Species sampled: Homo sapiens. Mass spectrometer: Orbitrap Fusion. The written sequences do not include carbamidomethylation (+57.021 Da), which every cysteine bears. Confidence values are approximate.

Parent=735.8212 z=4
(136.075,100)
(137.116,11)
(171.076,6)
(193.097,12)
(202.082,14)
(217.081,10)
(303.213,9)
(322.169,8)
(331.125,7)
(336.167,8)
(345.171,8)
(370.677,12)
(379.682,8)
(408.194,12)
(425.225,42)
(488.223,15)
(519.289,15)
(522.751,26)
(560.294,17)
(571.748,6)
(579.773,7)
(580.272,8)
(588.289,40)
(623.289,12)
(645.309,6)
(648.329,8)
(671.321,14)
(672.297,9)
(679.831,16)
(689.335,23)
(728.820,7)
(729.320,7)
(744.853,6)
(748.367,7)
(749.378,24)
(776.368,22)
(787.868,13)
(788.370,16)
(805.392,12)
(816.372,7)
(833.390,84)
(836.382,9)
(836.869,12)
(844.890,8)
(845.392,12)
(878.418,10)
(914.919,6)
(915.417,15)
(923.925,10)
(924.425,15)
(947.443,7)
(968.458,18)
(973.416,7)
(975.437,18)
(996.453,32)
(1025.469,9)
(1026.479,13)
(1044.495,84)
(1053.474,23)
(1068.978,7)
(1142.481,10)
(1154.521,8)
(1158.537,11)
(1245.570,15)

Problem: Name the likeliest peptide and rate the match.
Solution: {"RGPNYTSGYGTNSELSNPS[Phospho]ETESERK": "almost certain"}

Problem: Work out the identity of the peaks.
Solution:
imm Y: 136.075
int. NS: 202.082
int. SE: 217.081
y2: 303.213
int. NSE: 331.125
b6-H2O 2+: 336.167
b6 2+: 345.171
b7-H2O 2+: 379.682
b4: 425.225
y4: 519.289
y9-H3PO4 2+: 522.751
a5: 560.294
y10-H3PO4 2+: 579.773
y10-H3PO4 2+ M+1: 580.272
b5: 588.289
y11-H3PO4 2+: 623.289
y5: 648.329
b6-H2O: 671.321
y12-H3PO4 2+: 679.831
b6: 689.335
y12 2+: 728.820
y12 2+ M+1: 729.320
a7: 748.367
y6: 749.378
b7: 776.368
y14-H3PO4 2+: 787.868
y14-H3PO4 2+ M+1: 788.370
a8: 805.392
b8: 833.390
y15-H3PO4 2+: 844.890
y15-H3PO4 2+ M+1: 845.392
y7: 878.418
y17-H3PO4 2+: 923.925
y17-H3PO4 2+ M+1: 924.425
y8-H3PO4: 947.443
a9: 968.458
b9: 996.453
a10: 1025.469
y9-H3PO4: 1044.495
b10: 1053.474
y9: 1142.481
b11: 1154.521
y10-H3PO4: 1158.537
y11-H3PO4: 1245.570

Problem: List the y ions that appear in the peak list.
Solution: y2, y4, y5, y6, y7, y9 and y12.

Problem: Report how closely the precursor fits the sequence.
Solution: The calculated m/z comes out at 735.8215, for an error of -0.5 ppm.